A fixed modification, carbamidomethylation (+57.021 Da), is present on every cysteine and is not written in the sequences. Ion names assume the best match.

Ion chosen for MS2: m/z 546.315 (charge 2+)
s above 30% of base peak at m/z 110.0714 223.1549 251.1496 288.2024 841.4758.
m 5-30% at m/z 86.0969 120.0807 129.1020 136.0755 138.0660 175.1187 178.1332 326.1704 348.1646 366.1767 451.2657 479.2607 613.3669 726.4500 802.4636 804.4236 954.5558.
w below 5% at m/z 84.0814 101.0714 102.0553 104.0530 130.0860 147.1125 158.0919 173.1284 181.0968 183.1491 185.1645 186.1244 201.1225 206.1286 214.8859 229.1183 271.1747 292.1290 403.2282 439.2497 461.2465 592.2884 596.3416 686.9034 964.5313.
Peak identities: y2 = 288.2024 | a2 = 223.1549 | imm(H) = 110.0714 | y7 = 841.4758 | b2 = 251.1496 | y6 = 726.4500 | imm(L/I) = 86.0969 | y5 = 613.3669 | b4 = 479.2607 | b3 = 366.1767 | b7 = 804.4236 | y8 = 954.5558 | y1 = 175.1187 | b3-H2O = 348.1646 | a4 = 451.2657 | int(DLP) = 326.1704 | y2-NH3 = 271.1747 | y1-NH3 = 158.0919 | int(ID) = 229.1183 | y3 = 403.2282 | b4-H2O = 461.2465 | int(ID-CO) = 201.1225 | y5-NH3 = 596.3416
Proposed sequence: HIDLPIDIR
Match confidence: 99%
Chemical formula: C49H82N14O14; Calculated mass: 1090.6135 Da; Bonds covered: 7 of 8; Order taken from the database: P5-I6

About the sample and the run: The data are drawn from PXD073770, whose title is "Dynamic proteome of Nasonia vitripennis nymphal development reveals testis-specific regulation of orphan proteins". The origin of the sample is Nasonia vitripennis. The digest was prepared with trypsin. Instrument for these spectra: Q Exactive HF.